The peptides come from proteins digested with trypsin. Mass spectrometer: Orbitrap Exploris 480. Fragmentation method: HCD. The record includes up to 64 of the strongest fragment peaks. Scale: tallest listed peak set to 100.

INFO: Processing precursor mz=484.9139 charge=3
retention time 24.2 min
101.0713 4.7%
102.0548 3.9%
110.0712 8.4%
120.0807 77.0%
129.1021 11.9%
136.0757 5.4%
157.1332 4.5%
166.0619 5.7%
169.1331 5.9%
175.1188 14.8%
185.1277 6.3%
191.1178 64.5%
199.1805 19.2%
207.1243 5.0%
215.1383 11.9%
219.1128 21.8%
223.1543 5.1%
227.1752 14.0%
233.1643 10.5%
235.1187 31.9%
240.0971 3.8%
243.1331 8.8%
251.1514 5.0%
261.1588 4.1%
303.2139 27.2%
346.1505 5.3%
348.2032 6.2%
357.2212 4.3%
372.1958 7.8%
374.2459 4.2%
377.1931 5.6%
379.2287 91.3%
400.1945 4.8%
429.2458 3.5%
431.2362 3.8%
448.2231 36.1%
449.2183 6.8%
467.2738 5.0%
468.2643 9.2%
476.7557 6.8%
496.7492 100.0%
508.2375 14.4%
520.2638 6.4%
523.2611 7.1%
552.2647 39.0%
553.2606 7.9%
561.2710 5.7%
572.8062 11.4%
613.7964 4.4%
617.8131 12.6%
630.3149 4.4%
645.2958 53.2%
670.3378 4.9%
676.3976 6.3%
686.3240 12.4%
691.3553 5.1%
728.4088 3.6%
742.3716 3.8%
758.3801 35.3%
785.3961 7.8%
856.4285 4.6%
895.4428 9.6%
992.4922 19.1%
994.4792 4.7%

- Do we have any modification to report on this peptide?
  Nope.

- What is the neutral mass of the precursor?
  (m/z − 1.00728) × 3 = 1451.720 Da.

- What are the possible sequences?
  AFIEPHIHMVCR
Confidence in the match: 0.99

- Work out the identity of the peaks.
  imm(E) = 102.0548 | imm(H) = 110.0712 | imm(F) = 120.0807 | y1 = 175.1188 | a2 = 191.1178 | PH-CO internal = 207.1243 | IE-CO internal = 215.1383 | b2 = 219.1128 | HI-CO internal = 223.1543 | FI-CO internal = 233.1643 | PH internal = 235.1187 | IE internal = 243.1331 | HI internal = 251.1514 | FI internal = 261.1588 | PHI internal = 348.2032 | y3 = 377.1931 | y7²⁺ = 448.2231 | y8²⁺ = 496.7492 | y4 = 508.2375 | y9-H2O²⁺ = 552.2647 | y9²⁺ = 561.2710 | y10²⁺ = 617.8131 | y5 = 645.2958 | y6 = 758.3801 | y7 = 895.4428 | y8 = 992.4922

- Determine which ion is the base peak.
  The annotation at m/z 496.7492 is y8²⁺, which stands for the last 8 residues (PHIHMVCR), charge 2+.

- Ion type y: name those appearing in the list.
  y1, y3, y4, y5, y6, y7, y8, y9 and y10.

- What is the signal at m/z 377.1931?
  That peak, m/z 377.1931, is y3: the last 3 residues (VCR), charge 1+.